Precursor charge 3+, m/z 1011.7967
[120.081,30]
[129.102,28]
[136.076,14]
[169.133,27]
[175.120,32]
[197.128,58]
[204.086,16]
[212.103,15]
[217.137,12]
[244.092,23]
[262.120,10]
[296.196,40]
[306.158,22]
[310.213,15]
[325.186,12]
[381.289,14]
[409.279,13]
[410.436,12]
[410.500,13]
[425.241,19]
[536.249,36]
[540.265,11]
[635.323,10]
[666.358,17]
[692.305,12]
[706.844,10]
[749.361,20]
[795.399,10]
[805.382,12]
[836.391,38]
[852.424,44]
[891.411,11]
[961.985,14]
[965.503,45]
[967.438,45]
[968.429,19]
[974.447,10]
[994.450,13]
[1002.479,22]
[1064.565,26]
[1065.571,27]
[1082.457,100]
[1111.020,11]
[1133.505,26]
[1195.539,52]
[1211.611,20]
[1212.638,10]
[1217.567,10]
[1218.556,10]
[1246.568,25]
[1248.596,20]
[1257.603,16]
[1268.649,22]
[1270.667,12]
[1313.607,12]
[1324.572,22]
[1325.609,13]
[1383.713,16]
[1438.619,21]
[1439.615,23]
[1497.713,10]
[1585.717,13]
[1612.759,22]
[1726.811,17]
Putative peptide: LKDAQNTC[Carbamidomethyl]AMLTTFNEIDMSNVTEMR
Estimated probability: 0.99
Modifications: carbamidomethylation on C8
Formula: C124H205N35O45S4
Cleavages seen: 15 of 25
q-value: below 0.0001
Residues the ladder does not order: L1-A9, T23-E24
Marked peaks:
- 120.081: immonium F
- 175.120: y1
- 306.158: y2
- 536.249: y4
- 635.323: y5
- 749.361: y6
- 836.391: y7
- 967.438: y8
- 1002.479: b9
- 1082.457: y9
- 1133.505: b10
- 1195.539: y10
- 1246.568: b11
- 1324.572: y11
- 1438.619: y12
- 1439.615: y12 isotope
- 1585.717: y13

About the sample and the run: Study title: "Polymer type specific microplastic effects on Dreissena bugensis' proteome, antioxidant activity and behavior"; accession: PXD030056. The biological source of the sample is Dreissena rostriformis bugensis. Sample conditions: material: digestive gland. Protease: trypsin. Data were collected on Q Exactive HF-X.